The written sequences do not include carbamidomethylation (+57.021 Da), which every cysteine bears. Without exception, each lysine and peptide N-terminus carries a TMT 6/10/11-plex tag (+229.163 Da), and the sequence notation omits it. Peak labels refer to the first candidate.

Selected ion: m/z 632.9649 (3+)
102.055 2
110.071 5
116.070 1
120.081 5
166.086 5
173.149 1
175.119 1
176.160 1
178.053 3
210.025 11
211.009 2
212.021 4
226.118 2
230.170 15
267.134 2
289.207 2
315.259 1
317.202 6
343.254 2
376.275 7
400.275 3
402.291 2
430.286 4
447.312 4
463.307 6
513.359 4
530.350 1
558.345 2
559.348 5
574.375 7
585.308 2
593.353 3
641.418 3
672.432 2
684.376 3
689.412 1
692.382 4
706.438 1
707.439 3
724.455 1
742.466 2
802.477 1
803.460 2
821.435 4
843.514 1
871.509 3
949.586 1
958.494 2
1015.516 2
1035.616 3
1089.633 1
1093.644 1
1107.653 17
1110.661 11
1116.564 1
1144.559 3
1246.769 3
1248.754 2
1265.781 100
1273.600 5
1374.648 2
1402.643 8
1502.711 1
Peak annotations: y1 166.09, y2 267.13, b3 585.31, b4 684.38, b5 821.44, b6 958.49, b7 1015.52, b8 1144.56, b9 1273.60, b10 1402.64, a8 1116.56, a10 1374.65, imm. E 102.06, imm. H 110.07, imm. F 120.08, intact tag 230.17
Assignment: PEEVHHGEEEVETF - probable, 90%
Mods: only the fixed ones
Calculated monoisotopic mass: 1895.8740 Da
Explained intensity: 21%
Cleavages seen: 10 of 13
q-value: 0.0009
Termini: one end was not made by the enzyme
Residues the ladder does not order: P1-E3, V11-E12

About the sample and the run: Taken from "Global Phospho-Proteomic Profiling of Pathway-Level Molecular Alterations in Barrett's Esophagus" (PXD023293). The sample comes from Homo sapiens. Recorded for this sample: material: esophageal biopsy; multiplexed: Barrett's esophagus, paired adjacent normal and non-Barrett's control biopsies. Digestion protease: trypsin. Acquisition was done on Q Exactive HF-X. The software merged each recognised isotope cluster into one peak at charge 1.